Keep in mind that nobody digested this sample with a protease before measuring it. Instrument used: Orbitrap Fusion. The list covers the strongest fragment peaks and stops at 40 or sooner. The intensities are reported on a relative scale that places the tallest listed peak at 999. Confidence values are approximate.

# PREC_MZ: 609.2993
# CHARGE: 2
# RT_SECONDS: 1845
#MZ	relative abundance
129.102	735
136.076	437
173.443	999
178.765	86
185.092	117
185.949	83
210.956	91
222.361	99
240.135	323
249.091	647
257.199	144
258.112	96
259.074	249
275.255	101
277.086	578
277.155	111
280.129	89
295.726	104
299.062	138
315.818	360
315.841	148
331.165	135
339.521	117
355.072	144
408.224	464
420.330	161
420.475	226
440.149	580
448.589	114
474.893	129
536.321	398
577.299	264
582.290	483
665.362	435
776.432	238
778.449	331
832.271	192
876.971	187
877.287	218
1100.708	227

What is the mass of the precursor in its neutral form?
First m/z − 1.00728, then × 2: 1216.584 Da.

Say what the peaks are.
a2 = 249.091, b3 = 440.149, b2 = 277.086, y3 = 408.224, Imm-Y = 136.076, y5 = 665.362, y4 = 536.321, y6 = 778.449, parent-CH4SO(2+) = 577.299, b2-H2O = 259.074, y2 = 280.129

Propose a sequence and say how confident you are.
  M(+15.99)EYLEKKNF | 99%

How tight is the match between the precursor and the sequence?
The mass error is +3.5 ppm, as the calculated m/z is 609.2972.